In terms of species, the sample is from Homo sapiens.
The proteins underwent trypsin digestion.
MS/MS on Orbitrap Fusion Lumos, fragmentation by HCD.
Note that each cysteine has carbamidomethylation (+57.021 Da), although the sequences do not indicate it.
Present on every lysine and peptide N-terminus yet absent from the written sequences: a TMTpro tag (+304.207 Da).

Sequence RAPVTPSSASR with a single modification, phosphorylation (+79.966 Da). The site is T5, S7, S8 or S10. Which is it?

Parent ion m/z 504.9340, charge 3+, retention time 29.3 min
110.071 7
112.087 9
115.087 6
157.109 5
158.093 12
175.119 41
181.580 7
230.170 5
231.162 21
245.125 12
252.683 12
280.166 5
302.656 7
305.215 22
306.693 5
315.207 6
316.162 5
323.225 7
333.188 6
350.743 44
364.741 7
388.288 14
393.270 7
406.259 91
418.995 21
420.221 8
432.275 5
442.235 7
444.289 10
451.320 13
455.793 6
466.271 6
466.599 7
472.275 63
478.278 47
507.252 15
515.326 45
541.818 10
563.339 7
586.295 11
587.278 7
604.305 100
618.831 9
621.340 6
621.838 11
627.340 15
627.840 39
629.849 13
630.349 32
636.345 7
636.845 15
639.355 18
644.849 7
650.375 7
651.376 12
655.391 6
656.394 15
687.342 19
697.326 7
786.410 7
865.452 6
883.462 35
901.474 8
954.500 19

The ion evidence from y6^2 at 302.656, y5 at 507.252 and y6 at 604.305 matches a modified T5 and not a modification on S7. A modification at T5 accounts for y4 at 420.221, y5 at 507.252 and y6 at 604.305, whereas one at S8 does not. Agreement with y4 at 420.221, y5 at 507.252 and y6 at 604.305 is found for T5 but not for S10. The site turns out to be T5: RAPVT[Phospho]PSSASR.

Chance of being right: 0.99
Ion assignments: 604.305 (y6) | 406.259 (b5-H3PO4^2) | 472.275 (p-H3PO4^3) | 515.326 (b2-NH3) | 175.119 (y1) | 883.462 (y9-H3PO4) | 305.215 (cleaved tag) | 231.162 (b1^2) | 687.342 (y7-H3PO4) | 954.500 (y10-H3PO4) | 507.252 (y5) | 158.093 (y1-NH3) | 245.125 (y2-NH3) | 586.295 (y6-H2O) | 541.818 (b8-H3PO4^2) | 112.087 (imm R-NH3) | 420.221 (y4) | 302.656 (y6^2) | 587.278 (y6-NH3) | 786.410 (y8-H3PO4) | 442.235 (y9-H3PO4^2) | 364.741 (b4^2) | 315.207 (b3^2) | 333.188 (y3) | 316.162 (y3-NH3) | 157.109 (y1-H2O) | 306.693 (b3-NH3^2)